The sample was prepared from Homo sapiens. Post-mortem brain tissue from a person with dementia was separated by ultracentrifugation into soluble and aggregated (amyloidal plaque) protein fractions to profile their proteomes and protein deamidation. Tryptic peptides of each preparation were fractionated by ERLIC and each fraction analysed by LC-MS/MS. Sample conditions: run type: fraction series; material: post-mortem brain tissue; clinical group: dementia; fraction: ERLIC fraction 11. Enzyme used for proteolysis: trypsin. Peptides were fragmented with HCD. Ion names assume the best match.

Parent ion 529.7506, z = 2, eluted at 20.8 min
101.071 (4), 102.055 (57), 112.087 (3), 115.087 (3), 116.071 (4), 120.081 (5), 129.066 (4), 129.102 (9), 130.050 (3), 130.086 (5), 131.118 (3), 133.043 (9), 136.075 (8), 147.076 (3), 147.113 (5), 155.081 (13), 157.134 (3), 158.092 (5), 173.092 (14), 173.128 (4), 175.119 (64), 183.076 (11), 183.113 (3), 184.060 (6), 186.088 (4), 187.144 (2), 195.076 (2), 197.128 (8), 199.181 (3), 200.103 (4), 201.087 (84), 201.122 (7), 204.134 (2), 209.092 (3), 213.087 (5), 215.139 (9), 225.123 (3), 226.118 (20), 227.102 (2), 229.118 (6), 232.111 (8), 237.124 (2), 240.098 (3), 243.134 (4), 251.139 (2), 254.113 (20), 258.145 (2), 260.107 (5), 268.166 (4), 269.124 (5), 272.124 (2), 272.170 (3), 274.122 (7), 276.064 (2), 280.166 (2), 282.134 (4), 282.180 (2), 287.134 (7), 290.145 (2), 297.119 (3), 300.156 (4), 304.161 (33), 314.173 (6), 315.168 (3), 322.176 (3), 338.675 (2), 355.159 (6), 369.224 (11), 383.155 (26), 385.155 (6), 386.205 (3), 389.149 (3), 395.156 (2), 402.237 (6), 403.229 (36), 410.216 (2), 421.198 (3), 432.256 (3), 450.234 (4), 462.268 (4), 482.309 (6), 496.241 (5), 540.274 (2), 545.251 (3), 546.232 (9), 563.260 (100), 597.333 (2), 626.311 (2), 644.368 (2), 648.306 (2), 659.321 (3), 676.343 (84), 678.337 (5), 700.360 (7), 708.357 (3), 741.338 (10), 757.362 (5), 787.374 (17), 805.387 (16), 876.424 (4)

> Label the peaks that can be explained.
175.12 (y1) | 304.16 (y2) | 403.23 (y3) | 563.26 (y4) | 282.13 (y4²⁺) | 676.34 (y5) | 338.68 (y5²⁺) | 805.39 (y6) | 876.42 (y7) | 183.08 (b2) | 254.11 (b3) | 383.16 (b4) | 496.24 (b5) | 158.09 (y1-NH3) | 287.13 (y2-NH3) | 386.21 (y3-NH3) | 545.25 (y4-H2O) | 546.23 (y4-NH3) | 659.32 (y5-NH3) | 787.37 (y6-H2O) | 155.08 (a2) | 226.12 (a3) | 355.16 (a4) | 173.09 (internal AE-CO) | 201.09 (internal AE) | 201.12 (internal VE-CO) | 215.14 (internal EL-CO) | 225.12 (internal EL-H2O) | 229.12 (internal VE) | 232.11 (internal C[+57.0215]V-CO) | 243.13 (internal EL) | 260.11 (internal C[+57.0215]V) | 272.12 (internal AAE) | 274.12 (internal LC[+57.0215]) | 314.17 (internal AEL) | 389.15 (internal C[+57.0215]VE) | 101.07 (imm. Q) | 102.06 (imm. E) | 112.09 (imm. R-NH3) | 133.04 (imm. C(cam))

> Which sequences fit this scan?
[-17.0265]-QAAELC[+57.0215]VER (0.99)

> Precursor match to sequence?
With a calculated m/z of 529.7504, the error comes to +0.4 ppm.

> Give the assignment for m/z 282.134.
Peak at m/z 282.134, assigned y4²⁺: the last 4 residues (CVER), charge 2+.

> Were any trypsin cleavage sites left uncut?
Zero.